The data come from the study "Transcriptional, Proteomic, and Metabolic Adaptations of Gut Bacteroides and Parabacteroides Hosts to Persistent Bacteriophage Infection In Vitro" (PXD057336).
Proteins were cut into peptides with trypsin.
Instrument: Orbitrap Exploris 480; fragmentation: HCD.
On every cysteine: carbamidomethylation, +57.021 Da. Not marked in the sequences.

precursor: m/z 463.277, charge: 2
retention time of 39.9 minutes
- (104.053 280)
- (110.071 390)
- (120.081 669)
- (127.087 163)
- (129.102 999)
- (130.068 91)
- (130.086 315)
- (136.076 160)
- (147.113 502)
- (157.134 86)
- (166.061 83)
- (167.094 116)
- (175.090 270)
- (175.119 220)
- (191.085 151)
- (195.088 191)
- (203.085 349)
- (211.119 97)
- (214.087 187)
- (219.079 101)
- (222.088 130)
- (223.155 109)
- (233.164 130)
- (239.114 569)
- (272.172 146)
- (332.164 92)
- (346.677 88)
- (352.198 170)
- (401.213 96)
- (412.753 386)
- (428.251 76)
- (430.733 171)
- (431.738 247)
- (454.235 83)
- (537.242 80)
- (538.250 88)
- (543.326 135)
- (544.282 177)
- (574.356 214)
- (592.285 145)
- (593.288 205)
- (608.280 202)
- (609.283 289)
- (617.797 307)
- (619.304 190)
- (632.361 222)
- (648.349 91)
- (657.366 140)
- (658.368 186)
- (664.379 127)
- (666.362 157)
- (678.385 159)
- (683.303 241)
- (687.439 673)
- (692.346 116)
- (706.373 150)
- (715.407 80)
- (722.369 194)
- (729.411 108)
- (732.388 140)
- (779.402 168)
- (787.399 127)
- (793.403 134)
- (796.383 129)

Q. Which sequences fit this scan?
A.
* THLINSIK [99%]

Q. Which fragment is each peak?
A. 147.113 y1, 574.356 y5, 687.439 y6, 412.753 y7²⁺, 239.114 b2, 352.198 b3, 666.362 b6, 129.102 y1-H2O, 130.086 y1-NH3, 648.349 b6-H2O, 211.119 a2, 428.251 int. LINS, 110.071 Imm-H

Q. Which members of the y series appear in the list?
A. y1, y5, y6 and y7.

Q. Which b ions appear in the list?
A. b2, b3 and b6.